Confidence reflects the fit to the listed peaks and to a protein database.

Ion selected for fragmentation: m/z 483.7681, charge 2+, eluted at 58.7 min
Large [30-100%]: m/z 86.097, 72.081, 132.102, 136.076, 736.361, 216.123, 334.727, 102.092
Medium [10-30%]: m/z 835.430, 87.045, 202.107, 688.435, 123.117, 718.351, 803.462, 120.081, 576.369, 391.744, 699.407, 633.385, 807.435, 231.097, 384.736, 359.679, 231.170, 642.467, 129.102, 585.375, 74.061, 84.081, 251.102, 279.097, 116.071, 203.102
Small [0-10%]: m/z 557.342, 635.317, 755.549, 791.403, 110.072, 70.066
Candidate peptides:
  YDTRVTVL (confidence 98%)
PTMs: none; Theoretical neutral mass: 965.5182 Da; Error: +3.6 ppm; Matched intensity: 57%; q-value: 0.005; Protein: ATP-dependent 6-phosphofructokinase, muscle type (PFKM, P08237); Protein positions: 289-296; Protein's organism: Homo sapiens; Residues the ladder does not order: T3-V5
Annotation:
72.081  immonium V
74.061  immonium T
86.097  immonium L/I
132.102  y1
136.076  immonium Y
231.170  y2
251.102  a2
279.097  b2
359.679  b6-18^2
635.317  b5
688.435  y6
718.351  b6-18
736.361  b6
803.462  y7
807.435  a7
835.430  b7

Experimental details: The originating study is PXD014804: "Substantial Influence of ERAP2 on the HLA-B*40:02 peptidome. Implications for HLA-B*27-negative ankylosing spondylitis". Origin (species): Homo sapiens. Recorded for this sample: strain: HMy2.C1R transfected with HLA-B*40:02; material: B lymphoblastoid cells; extract: HLA class I-bound peptides (W6/32 immunoaffinity, acid elution). The workflow contained no protease digestion step. Mass spectrometer: Q Exactive. Fragmentation method: HCD.